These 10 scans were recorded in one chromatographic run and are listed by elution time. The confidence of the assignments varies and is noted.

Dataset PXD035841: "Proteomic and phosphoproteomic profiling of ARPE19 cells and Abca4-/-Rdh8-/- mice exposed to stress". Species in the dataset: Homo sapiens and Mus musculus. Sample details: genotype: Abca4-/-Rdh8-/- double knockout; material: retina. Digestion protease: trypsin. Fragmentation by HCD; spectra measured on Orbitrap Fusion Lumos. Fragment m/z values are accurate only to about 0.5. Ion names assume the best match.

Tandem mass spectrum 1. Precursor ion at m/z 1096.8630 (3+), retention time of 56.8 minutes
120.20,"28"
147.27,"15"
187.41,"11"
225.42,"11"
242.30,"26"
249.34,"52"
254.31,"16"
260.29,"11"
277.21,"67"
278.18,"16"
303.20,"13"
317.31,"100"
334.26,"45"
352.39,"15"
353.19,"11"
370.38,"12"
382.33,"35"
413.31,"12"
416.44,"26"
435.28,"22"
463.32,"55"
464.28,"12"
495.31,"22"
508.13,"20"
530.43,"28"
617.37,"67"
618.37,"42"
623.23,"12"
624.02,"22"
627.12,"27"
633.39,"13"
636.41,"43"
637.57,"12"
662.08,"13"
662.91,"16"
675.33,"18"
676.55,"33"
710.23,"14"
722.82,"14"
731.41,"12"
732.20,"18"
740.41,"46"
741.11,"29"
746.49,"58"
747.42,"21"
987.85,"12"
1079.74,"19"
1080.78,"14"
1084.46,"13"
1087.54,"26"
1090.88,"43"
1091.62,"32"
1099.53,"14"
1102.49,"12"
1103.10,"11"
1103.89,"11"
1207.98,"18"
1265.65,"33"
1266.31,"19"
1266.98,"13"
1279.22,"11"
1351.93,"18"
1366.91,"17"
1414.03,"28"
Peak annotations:
y1: 147.27
y2: 260.29
y3: 317.31
y4: 416.44
y5: 530.43
y6: 617.37
y7: 746.49
y11: 1265.65
y11^2+: 633.39
y12: 1366.91
y23^2+: 1279.22
y26^2+: 1414.03
b2: 277.21
b3: 334.26
b4: 463.32
b12^2+: 627.12
b13^2+: 676.55
b14^2+: 740.41
y2-18: 242.30
a2: 249.34
b8^2+ or a4: 435.28
precursor-18^3+: 1090.88
imm. F: 120.20
b4 13C: 464.28
y7 13C: 747.42
Candidate: FEGEPATHTQPGVQLQSN[Deamidated]TYDLQESNVGLK
Conf.: 0.30
Close rivals: FEGEPATHTQPGVQLQ[Deamidated]SNTYDLQESNVGLK (0.25); FEGEPATHTQPGVQLQSNTYDLQESNVGLK picked at isotope +1 (0.25); FEGEPATHTQ[Deamidated]PGVQLQSNTYDLQESNVGLK (0.10)
Precursor neutral mass: 3287.567 Da

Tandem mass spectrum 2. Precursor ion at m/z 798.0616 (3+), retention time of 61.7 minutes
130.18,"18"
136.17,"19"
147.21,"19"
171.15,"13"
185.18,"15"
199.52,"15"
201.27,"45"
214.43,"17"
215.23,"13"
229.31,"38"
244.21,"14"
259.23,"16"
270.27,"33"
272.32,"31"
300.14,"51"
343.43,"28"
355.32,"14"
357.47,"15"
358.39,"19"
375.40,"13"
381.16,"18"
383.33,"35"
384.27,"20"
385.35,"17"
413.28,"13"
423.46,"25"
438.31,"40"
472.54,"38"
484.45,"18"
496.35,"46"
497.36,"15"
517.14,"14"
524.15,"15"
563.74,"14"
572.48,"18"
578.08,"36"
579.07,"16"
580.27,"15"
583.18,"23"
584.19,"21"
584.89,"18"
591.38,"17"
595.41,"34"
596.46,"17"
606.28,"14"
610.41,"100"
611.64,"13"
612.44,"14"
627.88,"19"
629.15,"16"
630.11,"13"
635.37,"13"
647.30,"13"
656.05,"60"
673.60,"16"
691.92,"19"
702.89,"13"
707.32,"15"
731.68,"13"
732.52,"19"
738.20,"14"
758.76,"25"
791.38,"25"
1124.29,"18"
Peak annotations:
y1: 147.21
y13^2+: 731.68
b3: 270.27
b4: 383.33
b5: 496.35
b6: 595.41
y1-17: 130.18
a2: 171.15
a4: 355.32
imm. Y: 136.17
b5 13C: 497.36
b6 13C: 596.46
Candidate: TPALIVYGDQDPMGSSSFQHLK picked at isotope +1
Conf.: 0.35
Close rivals: TPALIVYGDQDPMGSSSFQ[Deamidated]HLK (0.10)
The 1 Da shift has two readings: isotope or deamidation.
Precursor neutral mass: 2391.163 Da (M+1 peak)

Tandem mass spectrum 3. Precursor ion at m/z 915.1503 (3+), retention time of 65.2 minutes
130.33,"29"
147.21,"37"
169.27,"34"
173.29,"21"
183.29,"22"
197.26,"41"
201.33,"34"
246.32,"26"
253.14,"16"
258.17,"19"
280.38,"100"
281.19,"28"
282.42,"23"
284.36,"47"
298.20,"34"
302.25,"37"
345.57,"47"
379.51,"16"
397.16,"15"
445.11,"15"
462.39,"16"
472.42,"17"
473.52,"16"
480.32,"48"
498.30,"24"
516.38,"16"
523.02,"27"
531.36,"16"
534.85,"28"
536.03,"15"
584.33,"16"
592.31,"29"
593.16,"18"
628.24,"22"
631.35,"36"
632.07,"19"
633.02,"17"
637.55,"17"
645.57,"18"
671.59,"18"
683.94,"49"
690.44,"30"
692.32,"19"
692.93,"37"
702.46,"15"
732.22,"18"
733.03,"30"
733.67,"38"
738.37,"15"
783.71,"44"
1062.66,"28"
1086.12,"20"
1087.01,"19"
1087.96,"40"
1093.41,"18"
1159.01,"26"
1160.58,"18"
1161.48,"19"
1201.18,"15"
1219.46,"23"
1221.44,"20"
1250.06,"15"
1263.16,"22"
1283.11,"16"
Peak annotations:
y1: 147.21
y2: 246.32
y3^2+: 173.29
y4: 516.38
y5: 631.35
y9^2+: 531.36
y10: 1160.58
b5: 690.44
b10^2+: 592.31
b12^2+: 692.32
b22^2+: 1250.06
b13-18^2+: 733.03
b14-18^2+: 783.71
y3 or b5^2+: 345.57
Candidate: EIYFHGEPIPVTVTVTNNTDK[Carbamyl]VVK
Conf.: 0.85
Close rivals: n/a
Explained intensity: 23%
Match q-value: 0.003
Precursor neutral mass: 2742.429 Da
Residues the ladder does not order: E1-H5, G6-P10, V11-T12, V13-T14, T16-T19

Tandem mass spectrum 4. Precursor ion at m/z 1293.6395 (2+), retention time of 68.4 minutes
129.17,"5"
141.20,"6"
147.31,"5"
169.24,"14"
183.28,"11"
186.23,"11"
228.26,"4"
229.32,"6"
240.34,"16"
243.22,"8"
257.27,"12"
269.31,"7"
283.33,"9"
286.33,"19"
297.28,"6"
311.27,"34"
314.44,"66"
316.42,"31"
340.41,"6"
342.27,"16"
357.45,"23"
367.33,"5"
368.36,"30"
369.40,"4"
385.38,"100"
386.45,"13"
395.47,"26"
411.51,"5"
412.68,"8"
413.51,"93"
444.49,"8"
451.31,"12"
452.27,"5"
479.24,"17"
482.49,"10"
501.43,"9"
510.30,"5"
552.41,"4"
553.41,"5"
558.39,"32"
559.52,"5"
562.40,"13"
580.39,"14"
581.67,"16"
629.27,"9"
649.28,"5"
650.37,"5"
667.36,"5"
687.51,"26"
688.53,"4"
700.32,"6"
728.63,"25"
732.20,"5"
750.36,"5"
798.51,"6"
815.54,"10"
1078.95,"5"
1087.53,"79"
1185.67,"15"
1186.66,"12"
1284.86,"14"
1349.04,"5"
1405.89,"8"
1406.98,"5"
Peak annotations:
y1: 147.31
y3: 357.45
y4: 444.49
y5: 501.43
y6: 558.39
y7: 687.51
y8: 815.54
y12: 1185.67
y13: 1349.04
y14: 1405.89
y21^2+: 1087.53
b2: 129.17
b3: 186.23
b4: 257.27
b5: 314.44
b6: 413.51
b7: 510.30
b8: 581.67
b9: 728.63
y2-17: 243.22
y3-17: 340.41
y8-17: 798.51
b3-17: 169.24
b5-17: 297.28
b6-18: 395.47
a4: 229.32
a5: 286.33
a6: 385.38
a7: 482.49
a8: 553.41
y6 13C: 559.52
y7 13C: 688.53
y12 13C: 1186.66
y14 13C: 1406.98
Candidate: AGGAGVPAFYTSTGYGTLVQEGGSPIK picked at isotope +1
Conf.: 0.35
Close rivals: AGGAGVPAFYTSTGYGTLVQ[Deamidated]EGGSPIK (0.15)
The 1 Da shift has two readings: isotope or deamidation.
Precursor neutral mass: 2585.264 Da (M+1 peak)

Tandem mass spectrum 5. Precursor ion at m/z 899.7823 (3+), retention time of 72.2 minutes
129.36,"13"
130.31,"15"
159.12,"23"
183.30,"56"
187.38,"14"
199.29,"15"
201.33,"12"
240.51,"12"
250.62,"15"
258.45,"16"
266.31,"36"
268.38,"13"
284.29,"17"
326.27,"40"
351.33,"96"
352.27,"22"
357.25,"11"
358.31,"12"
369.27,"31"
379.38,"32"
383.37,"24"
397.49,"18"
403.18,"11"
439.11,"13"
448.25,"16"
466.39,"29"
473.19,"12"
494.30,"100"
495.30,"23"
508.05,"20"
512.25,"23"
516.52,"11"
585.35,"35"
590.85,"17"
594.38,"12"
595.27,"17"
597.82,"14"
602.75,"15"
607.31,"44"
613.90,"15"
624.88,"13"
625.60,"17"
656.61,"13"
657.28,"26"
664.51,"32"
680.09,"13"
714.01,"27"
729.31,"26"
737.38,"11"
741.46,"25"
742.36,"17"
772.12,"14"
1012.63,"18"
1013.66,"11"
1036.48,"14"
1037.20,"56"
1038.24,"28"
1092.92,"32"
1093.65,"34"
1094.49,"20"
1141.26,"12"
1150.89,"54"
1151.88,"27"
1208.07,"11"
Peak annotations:
y5: 585.35
y6: 741.46
y9: 1012.63
y11^2+: 656.61
y12^2+: 714.01
y18^2+: 1036.48
y19^2+: 1092.92
y19^3+: 729.31
y20^2+: 1150.89
b5: 512.25
b5-18: 494.30
b6-18: 607.31
imm. W: 159.12
b5-18 13C: 495.30
y9 13C: 1013.66
Candidate: EGPIDLGAC[Carbamidomethyl]NQDDWITAVRPVIEK picked at isotope +1
Conf.: 0.45
Close rivals: EGPIDLGAC[Carbamidomethyl]N[Deamidated]QDDWITAVRPVIEK (0.25); EGPIDLGAC[Carbamidomethyl]NQ[Deamidated]DDWITAVRPVIEK (0.15)
Precursor neutral mass: 2696.325 Da (M+1 peak)

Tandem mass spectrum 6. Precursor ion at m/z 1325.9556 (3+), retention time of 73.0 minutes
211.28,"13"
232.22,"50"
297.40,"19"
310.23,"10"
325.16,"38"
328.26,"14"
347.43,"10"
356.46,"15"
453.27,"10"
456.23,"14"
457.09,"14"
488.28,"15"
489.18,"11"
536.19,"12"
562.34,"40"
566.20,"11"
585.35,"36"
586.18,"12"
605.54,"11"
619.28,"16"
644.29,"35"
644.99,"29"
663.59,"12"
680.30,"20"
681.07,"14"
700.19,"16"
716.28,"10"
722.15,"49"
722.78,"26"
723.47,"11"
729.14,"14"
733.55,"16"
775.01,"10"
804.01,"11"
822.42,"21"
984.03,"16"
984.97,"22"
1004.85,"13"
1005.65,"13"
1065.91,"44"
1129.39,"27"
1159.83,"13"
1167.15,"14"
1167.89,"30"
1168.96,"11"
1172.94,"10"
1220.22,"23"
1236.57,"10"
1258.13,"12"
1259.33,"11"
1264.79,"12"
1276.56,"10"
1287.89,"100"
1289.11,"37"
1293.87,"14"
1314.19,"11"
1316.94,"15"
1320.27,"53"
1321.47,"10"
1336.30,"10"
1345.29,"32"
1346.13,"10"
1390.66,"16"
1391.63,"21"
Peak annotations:
y2: 232.22
y3: 347.43
y5: 562.34
y6: 722.15
y13: 1287.89
y13^2+: 644.29
y17^2+: 822.42
y21^2+: 1065.91
y25^2+: 1293.87
b12: 1276.56
b13: 1390.66
b21^2+: 1167.15
b25^2+: 1345.29
b25-18^2+: 1336.30
precursor-18^3+: 1320.27
Candidate: GLVPLHWADDDGNPTEQYPLNPN[Deamidated]GSPGGIAGIC[Carbamidomethyl]SQDGR
Conf.: 0.45
Close rivals: GLVPLHWADDDGNPTEQYPLNPNGSPGGIAGIC[Carbamidomethyl]SQDGR picked at isotope +1 (0.40)
Precursor neutral mass: 3974.845 Da

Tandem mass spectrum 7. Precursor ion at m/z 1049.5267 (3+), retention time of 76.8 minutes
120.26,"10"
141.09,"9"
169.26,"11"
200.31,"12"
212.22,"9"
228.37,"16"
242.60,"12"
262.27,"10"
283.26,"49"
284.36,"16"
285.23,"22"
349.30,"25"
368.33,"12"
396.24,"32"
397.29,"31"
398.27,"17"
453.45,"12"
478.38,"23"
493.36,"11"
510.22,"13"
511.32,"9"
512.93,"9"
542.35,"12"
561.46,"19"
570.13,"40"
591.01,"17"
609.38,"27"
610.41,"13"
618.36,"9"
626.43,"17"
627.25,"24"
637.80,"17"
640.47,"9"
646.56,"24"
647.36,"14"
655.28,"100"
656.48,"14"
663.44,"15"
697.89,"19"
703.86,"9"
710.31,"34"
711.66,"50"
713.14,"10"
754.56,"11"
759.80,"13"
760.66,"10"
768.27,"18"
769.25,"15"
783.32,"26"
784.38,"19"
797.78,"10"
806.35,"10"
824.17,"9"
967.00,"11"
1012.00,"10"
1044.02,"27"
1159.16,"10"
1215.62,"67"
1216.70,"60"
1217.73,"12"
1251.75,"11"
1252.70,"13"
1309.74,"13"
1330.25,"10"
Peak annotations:
y2: 262.27
y3: 349.30
y4: 478.38
y5: 609.38
y6: 710.31
y11: 1215.62
b4: 542.35
b5: 655.28
b6: 783.32
b8^2+: 512.93
b9^2+: 570.13
b10: 1251.75
b10^2+: 626.43
b12^2+: 711.66
y15^2+ or y7-17: 806.35
y5 13C: 610.41
b5 13C: 656.48
y11 13C: 1216.70
Candidate: FQEHLQLQNLGINPANIGFSTLTMESDK picked at isotope +1
Conf.: 0.40
Close rivals: FQEHLQLQN[Deamidated]LGINPANIGFSTLTMESDK (0.10); FQEHLQLQNLGINPAN[Deamidated]IGFSTLTMESDK (0.10); FQEHLQ[Deamidated]LQNLGINPANIGFSTLTMESDK (0.10)
Precursor neutral mass: 3145.558 Da (M+1 peak)

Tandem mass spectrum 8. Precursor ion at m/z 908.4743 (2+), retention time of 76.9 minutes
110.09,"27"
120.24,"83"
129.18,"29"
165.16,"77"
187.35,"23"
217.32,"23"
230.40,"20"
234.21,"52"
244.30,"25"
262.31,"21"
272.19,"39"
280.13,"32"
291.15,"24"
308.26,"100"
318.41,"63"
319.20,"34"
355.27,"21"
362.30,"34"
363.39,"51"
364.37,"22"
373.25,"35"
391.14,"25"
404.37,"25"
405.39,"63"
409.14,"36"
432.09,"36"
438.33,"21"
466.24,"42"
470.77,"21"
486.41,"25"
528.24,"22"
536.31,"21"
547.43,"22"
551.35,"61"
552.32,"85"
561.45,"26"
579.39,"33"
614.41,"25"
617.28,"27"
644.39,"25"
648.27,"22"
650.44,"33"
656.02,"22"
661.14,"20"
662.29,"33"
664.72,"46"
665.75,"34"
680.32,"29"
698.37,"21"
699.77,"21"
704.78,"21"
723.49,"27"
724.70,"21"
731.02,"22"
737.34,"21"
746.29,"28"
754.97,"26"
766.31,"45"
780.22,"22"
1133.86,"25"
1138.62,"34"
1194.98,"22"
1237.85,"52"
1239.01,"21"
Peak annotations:
y2: 234.21
y3: 405.39
y4: 552.32
y6: 766.31
y10: 1237.85
y12^2+: 704.78
y13^2+: 754.97
b2: 308.26
b3: 409.14
b4: 466.24
b5: 579.39
b6: 680.32
y1-18: 129.18
b3-18: 391.14
b5-18: 561.45
b6-18: 662.29
a2: 280.13
a4: 438.33
a5: 551.35
y10 13C: 1239.01
Candidate: FC[Carbamidomethyl]TGLTQIETLFK[Carbamyl]SK
Conf.: 0.85
Close rivals: n/a
Explained intensity: 39%
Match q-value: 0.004
Precursor neutral mass: 1814.934 Da
Residues the ladder does not order: F1-C2, Q7-E9, T10-L11, S14-K15

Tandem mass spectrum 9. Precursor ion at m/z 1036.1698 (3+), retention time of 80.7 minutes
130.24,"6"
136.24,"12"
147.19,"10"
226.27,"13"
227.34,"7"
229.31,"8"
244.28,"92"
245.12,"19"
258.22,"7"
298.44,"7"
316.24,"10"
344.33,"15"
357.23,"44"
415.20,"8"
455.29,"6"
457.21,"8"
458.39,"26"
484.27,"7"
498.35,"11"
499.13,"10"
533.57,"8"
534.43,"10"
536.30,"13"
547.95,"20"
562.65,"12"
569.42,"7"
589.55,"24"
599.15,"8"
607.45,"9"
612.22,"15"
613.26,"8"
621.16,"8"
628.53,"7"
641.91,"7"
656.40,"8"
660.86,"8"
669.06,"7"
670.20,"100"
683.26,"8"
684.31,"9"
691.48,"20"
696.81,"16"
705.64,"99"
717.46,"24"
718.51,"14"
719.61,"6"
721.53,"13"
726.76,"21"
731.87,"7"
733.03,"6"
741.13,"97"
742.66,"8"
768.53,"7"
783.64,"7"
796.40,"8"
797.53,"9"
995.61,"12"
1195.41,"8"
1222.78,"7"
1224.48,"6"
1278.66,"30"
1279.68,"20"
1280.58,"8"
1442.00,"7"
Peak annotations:
y1: 147.19
y2: 244.28
y3: 357.23
y4: 458.39
y5: 589.55
y6: 717.46
y11: 1278.66
y12: 1442.00
y12^2+: 721.53
b5: 536.30
b6: 607.45
b9: 995.61
b9^2+: 498.35
b10^2+: 547.95
b11^2+: 612.22
b12^2+: 670.20
b13^2+: 705.64
b14^2+: 741.13
b15^2+: 797.53
b22^2+: 1195.41
y1-17: 130.24
y2-18: 226.27
b14-18^2+: 731.87
a3: 258.22
imm. Y: 136.24
y6 13C: 718.51
y11 13C: 1279.68
Candidate: ADVIHAC[Carbamidomethyl]DIVEDAAIAYGYNNIQMTLPK picked at isotope +1
Conf.: 0.45
Close rivals: ADVIHAC[Carbamidomethyl]DIVEDAAIAYGYN[Deamidated]NIQMTLPK (0.15); ADVIHAC[Carbamidomethyl]DIVEDAAIAYGYNN[Deamidated]IQMTLPK (0.10); ADVIHAC[Carbamidomethyl]DIVEDAAIAYGYNNIQ[Deamidated]MTLPK (0.05)
Precursor neutral mass: 3105.488 Da (M+1 peak)

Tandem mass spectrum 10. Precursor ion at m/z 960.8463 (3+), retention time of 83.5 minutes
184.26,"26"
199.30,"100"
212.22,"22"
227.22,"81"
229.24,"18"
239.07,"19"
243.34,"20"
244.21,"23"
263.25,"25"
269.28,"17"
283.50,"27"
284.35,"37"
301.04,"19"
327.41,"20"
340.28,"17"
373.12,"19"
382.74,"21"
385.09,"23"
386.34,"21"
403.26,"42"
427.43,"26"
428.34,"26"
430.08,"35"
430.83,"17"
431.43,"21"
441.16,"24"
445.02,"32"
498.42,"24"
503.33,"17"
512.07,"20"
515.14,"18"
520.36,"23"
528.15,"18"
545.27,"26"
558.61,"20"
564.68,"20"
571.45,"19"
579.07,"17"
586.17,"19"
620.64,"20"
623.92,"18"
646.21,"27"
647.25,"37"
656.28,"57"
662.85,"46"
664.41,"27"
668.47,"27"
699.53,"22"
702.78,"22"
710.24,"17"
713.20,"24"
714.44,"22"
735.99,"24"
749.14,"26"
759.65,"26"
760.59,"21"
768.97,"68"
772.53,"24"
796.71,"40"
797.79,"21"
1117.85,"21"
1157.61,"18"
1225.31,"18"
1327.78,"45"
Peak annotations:
y3: 385.09
y4: 498.42
y6: 668.47
y8: 796.71
y15^2+: 768.97
y26^2+: 1327.78
b2: 227.22
b3: 284.35
b4: 431.43
b8: 759.65
a2: 199.30
y8 13C: 797.79
Candidate: IIGFGSALLEEVDPN[Deamidated]PANFVGAGIIHTK
Conf.: 0.65
Close rivals: IIGFGSALLEEVDPNPAN[Deamidated]FVGAGIIHTK (0.20)
Too few site-determining ions to place the modification firmly.
Precursor neutral mass: 2879.517 Da